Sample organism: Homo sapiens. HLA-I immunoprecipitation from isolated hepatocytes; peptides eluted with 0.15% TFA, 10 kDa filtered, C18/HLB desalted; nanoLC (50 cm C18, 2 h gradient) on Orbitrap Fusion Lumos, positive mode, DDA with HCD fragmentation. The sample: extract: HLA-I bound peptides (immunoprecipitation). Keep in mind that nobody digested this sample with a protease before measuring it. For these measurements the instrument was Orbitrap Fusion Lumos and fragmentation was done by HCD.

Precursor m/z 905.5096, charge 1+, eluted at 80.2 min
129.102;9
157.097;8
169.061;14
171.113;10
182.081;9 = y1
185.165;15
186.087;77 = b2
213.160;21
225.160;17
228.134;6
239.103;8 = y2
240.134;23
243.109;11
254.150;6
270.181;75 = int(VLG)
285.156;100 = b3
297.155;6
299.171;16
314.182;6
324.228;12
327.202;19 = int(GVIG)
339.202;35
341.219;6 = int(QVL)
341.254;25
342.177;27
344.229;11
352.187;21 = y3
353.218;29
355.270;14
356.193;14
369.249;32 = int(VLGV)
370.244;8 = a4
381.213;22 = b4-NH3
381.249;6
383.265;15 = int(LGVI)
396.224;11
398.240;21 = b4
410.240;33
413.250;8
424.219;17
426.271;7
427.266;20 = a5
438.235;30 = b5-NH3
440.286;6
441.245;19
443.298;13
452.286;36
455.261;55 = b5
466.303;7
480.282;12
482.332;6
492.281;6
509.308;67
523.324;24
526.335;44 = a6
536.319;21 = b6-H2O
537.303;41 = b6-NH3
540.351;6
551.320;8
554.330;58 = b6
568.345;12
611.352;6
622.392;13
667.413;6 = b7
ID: GQVLGVIGY
ID confidence: confident
PTMs: none
Elemental formula: C42H68N10O12
Monoisotopic mass: 904.5018 Da
Precursor mass error: +0.6 ppm
Matched intensity: 51%
Bond coverage: 7 of 8
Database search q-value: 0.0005
Protein's organism: Homo sapiens
Observed mass: 904.502 Da
Order not shown by the fragments: G1-Q2